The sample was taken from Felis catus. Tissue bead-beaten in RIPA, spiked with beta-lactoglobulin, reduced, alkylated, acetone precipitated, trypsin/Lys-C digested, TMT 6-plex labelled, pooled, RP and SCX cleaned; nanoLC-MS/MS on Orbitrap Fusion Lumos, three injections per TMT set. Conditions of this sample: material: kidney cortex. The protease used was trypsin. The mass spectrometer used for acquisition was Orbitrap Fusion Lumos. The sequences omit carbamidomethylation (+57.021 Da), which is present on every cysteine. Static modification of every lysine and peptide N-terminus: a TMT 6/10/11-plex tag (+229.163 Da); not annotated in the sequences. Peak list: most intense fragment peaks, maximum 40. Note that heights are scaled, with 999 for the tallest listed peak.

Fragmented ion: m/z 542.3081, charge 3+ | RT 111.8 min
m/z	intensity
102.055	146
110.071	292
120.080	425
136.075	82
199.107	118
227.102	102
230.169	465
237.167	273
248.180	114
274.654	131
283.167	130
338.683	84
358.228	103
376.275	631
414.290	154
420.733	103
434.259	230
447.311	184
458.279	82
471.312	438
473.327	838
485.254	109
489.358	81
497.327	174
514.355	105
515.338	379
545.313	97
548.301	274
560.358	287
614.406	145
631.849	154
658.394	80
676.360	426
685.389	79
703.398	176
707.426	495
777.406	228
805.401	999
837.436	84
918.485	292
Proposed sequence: GFNQEIFSPK
Est. probability: 99%
Not ruled out: none close
Modified residues: only the fixed ones; Molecular formula: C70[13C]8H119N15[15N]2O20; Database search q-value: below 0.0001; Measured neutral mass: 1623.902 Da; Residues whose order the peaks leave open: G1-F2
Interpreted peaks:
102.055	146	E immonium
110.071	292	?
120.080	425	F immonium
136.075	82	?
199.107	118	?
227.102	102	?
230.169	465	whole tag
237.167	273	y2++
248.180	114	?
274.654	131	?
283.167	130	?
338.683	84	?
358.228	103	?
376.275	631	y1
414.290	154	?
420.733	103	?
434.259	230	b2
447.311	184	?
458.279	82	?
471.312	438	?
473.327	838	y2
485.254	109	?
489.358	81	?
497.327	174	?
514.355	105	?
515.338	379	?
545.313	97	?
548.301	274	b3
560.358	287	y3
614.406	145	?
631.849	154	?
658.394	80	?
676.360	426	b4
685.389	79	?
703.398	176	?
707.426	495	y4
777.406	228	a5
805.401	999	b5
837.436	84	?
918.485	292	b6